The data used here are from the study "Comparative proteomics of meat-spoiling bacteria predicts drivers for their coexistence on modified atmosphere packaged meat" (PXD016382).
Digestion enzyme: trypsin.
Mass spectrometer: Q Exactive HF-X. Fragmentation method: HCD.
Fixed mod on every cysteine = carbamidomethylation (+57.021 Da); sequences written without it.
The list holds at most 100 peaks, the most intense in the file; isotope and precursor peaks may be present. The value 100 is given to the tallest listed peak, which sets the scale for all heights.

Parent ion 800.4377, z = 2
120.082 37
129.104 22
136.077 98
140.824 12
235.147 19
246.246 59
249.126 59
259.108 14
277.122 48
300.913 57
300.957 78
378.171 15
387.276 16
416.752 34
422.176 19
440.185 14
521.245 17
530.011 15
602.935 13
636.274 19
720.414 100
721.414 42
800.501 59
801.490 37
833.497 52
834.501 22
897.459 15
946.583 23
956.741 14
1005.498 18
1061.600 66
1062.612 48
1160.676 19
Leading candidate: EFYVDLLGFEVIR
Posterior probability: 0.99
Also possible: none
Chemical formula: C77H114N16O21
Theoretical neutral mass: 1598.8344 Da
Mass error: +16.5 ppm
Intensity explained: 62%
Cleavages seen: 7 of 12
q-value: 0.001
Protein: VOC family protein (RAK27_00425, A0AAW9K155)
Residues: 21-33
Residues whose order the peaks leave open: E1-F2, G8-E10, V11-R13
Labelled peaks:
720.414 → y6
136.077 → Imm-Y
1061.600 → y9
249.126 → a2
833.497 → y7
1062.612 → y9 isotope
277.122 → b2
721.414 → y6 isotope
120.082 → Imm-F
946.583 → y8
834.501 → y7 isotope
422.176 → b3-H2O
636.274 → b5-H2O
1160.676 → y10
521.245 → b4-H2O
387.276 → y3
378.171 → YVD internal
259.108 → b2-H2O
440.185 → b3